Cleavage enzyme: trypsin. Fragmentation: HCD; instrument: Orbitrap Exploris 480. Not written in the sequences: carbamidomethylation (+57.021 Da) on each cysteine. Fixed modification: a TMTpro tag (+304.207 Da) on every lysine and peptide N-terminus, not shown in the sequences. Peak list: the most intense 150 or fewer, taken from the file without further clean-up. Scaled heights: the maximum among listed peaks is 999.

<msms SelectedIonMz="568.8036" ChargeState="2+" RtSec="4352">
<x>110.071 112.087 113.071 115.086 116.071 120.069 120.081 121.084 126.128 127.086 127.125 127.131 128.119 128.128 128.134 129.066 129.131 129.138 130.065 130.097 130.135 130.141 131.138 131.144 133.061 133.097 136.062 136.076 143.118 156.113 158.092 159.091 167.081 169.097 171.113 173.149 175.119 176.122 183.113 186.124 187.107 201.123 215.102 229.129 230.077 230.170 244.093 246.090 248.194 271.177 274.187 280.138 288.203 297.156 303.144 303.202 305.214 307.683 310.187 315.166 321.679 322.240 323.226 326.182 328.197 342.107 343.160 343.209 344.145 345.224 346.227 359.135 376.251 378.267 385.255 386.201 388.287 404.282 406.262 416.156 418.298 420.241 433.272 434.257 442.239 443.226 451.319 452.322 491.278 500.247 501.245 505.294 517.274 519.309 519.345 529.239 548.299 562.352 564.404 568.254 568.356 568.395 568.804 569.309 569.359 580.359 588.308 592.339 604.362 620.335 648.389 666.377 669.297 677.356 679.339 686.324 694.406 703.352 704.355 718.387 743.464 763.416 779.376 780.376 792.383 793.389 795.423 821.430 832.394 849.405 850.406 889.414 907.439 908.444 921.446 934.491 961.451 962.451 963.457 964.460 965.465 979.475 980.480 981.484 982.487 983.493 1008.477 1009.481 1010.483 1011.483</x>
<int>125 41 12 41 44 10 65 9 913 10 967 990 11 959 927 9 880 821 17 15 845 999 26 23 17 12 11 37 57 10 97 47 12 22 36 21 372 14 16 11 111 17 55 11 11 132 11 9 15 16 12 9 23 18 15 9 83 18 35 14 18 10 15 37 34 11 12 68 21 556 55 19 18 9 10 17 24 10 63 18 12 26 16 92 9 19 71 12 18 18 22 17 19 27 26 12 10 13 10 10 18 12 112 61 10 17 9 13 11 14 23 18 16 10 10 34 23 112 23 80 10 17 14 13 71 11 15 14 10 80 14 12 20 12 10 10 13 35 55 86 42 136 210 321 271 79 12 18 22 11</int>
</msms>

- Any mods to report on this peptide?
  Nope.

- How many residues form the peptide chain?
  7 residues in total.

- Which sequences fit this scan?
  - EWGDGIR - almost certain, 99%

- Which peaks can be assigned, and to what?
  immonium R-NH3 = 112.087; reporter ion = 126.128; reporter ion = 127.125; reporter ion = 127.131; reporter ion = 128.128; reporter ion = 128.134; reporter ion = 129.131; reporter ion = 129.138; reporter ion = 130.135; reporter ion = 130.141; reporter ion = 131.138; reporter ion = 131.144; y1-NH3 = 158.092; immonium W = 159.091; y1 = 175.119; y1 iso1 = 176.122; GDG internal = 230.077; y2-NH3 = 271.177; y2 = 288.203; cleaved tag = 305.214; y3-NH3 = 328.197; GDGI internal = 343.160; y3 = 345.224; y3 iso1 = 346.227; WGD internal = 359.135; a1 = 406.262; WGDG internal = 416.156; b1 = 434.257; y4-H2O = 442.239; y4-NH3 = 443.226; y5-NH3 = 500.247; y5 = 517.274; p^2+ = 568.804; p^2+ iso1 = 569.309; a2 = 592.339; b2 = 620.335; b3 = 677.356; y6-NH3 = 686.324; y6 = 703.352; y6 iso1 = 704.355; b4 = 792.383; b4 iso1 = 793.389; b5 = 849.405; b5 iso1 = 850.406
Likely also present: DVFEPAR, charge 2, m/z 569.31; its peaks: y3 = 343.209; b2 = 519.309; b3 = 666.377; y6 = 718.387; b4 = 795.423